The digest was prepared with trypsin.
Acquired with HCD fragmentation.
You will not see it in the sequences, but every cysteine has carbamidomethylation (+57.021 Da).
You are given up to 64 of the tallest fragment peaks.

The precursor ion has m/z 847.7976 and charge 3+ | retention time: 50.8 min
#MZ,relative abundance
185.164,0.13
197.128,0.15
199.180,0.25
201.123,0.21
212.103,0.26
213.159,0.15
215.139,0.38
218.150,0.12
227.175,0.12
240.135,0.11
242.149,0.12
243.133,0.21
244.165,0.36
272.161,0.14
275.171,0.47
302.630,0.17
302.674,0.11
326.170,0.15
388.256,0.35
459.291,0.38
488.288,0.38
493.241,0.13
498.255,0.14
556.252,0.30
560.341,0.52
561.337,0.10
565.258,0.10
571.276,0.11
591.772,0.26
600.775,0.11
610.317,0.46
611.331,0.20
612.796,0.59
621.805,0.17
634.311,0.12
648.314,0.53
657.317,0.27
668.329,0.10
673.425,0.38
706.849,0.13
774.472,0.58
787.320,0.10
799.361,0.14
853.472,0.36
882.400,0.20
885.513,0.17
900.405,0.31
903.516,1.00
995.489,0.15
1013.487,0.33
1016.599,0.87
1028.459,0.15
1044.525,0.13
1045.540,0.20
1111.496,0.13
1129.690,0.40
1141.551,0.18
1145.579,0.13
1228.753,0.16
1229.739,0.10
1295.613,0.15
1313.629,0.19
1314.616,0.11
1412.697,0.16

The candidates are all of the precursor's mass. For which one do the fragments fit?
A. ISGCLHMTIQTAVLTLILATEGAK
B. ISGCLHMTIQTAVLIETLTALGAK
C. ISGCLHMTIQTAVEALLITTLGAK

B (ISGCLHMTIQTAVLIETLTALGAK). The b and y ion matches total 17 for A, 23 for B and 17 for C.

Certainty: 99%
Matched peaks: int. VL-CO = 185.164; int. TI-H2O = 197.128; int. LI-CO = 199.180; b2 = 201.123; int. VL = 213.159; int. TI = 215.139; y2 = 218.150; int. LI = 227.175; b3-H2O = 240.135; int. IQ = 242.149; int. IE = 243.133; y6-NH3++ = 272.161; y3 = 275.171; y4 = 388.256; y5 = 459.291; y6 = 560.341; b10++ = 571.276; b11-H2O++ = 612.796; b11++ = 621.805; b12-H2O++ = 648.314; b12++ = 657.317; b6 = 668.329; y7 = 673.425; b13++ = 706.849; y8 = 774.472; b7 = 799.361; b8-H2O = 882.400; y9-H2O = 885.513; b8 = 900.405; y9 = 903.516; b9-H2O = 995.489; b9 = 1013.487; y10 = 1016.599; y11 = 1129.690; b10 = 1141.551; y12 = 1228.753; b12-H2O = 1295.613; b12 = 1313.629; b13 = 1412.697